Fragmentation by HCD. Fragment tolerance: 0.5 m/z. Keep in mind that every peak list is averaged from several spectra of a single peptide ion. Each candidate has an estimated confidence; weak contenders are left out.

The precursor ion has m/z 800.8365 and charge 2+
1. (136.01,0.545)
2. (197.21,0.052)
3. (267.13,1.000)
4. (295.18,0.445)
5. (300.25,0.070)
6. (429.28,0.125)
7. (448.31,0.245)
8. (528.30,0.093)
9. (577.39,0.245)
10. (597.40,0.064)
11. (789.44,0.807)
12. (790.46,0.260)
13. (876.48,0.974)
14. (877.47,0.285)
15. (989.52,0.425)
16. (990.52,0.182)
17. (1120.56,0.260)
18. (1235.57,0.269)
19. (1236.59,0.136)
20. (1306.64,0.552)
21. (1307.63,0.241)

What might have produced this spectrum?
YMADMLSPDEWDK
Confidence: 0.99

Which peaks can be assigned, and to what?
a2 (267.13); b2 (295.18); y3 (448.31); y4 (577.39); y6 (789.44); y6 isotope (790.46); y7 (876.48); y7 isotope (877.47); y8 (989.52); y8 isotope (990.52); y9 (1120.56); y10 (1235.57); y10 isotope (1236.59); y11 (1306.64); y11 isotope (1307.63)

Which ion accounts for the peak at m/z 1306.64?
The peak at m/z 1306.64 is y11: the last 11 residues (ADMLSPDEWDK), charge 1+.

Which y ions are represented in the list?
y3, y4, y6, y7, y8, y9, y10 and y11.

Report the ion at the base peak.
m/z 267.13 is due to a2, that is, the first 2 residues (YM), charge 1+, minus CO.